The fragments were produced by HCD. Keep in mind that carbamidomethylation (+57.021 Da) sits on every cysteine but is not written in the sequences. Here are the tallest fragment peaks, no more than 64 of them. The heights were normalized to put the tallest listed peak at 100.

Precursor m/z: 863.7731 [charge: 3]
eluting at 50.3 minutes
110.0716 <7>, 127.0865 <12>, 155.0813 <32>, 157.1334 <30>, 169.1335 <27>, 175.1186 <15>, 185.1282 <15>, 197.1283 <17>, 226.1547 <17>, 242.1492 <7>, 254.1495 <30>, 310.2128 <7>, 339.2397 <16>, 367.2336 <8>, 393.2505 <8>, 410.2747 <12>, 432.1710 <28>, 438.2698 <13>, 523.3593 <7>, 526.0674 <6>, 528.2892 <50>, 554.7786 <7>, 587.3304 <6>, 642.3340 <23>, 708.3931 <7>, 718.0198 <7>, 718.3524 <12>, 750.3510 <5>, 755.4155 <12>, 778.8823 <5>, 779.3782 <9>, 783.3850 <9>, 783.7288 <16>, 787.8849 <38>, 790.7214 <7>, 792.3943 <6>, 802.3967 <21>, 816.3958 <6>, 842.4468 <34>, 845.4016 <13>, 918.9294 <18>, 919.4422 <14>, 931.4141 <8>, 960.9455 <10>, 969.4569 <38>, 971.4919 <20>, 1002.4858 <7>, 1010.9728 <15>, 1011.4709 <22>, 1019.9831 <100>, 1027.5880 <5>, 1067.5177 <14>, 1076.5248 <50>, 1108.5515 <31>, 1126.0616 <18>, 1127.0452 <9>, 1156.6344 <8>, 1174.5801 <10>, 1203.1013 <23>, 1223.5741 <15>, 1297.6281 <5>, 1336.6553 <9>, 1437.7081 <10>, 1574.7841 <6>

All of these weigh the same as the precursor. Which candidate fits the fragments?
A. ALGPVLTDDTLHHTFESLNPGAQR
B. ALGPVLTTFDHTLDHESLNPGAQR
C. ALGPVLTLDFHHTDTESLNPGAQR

Answer: B (ALGPVLTTFDHTLDHESLNPGAQR). Match counts for b and y ions: 16 for A, 23 for B and 17 for C.

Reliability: 0.99
Fragment assignments: y_1 175.12, y_5 528.29, y_6 642.33, y_7 755.42, y_8 842.45, y_9 971.49, y_10 1108.55, y_10++ 554.78, y_11 1223.57, y_12 1336.66, y_13 1437.71, y_14++ 787.88, y_15++ 845.40, y_16++ 918.93, y_17++ 969.46, y_18++ 1019.98, y_19++ 1076.52, y_20++ 1126.06, y_21++ 1174.58, y_22++ 1203.10, y_22+++ 802.40, b_2 185.13, b_3 242.15, b_5 438.27, y_14-H2O++ 778.88, y_14-NH3++ 779.38, y_17-NH3++ 960.95, y_18-H2O++ 1010.97, y_18-NH3++ 1011.47, y_19-H2O++ 1067.52, a_2 157.13, a_5 410.27, internal-GP-CO 127.09, internal-GP 155.08, internal-PV-CO 169.13, internal-PV 197.13, internal-GPV 254.15, internal-PVL 310.21, internal-LGPV 367.23, Imm-H 110.07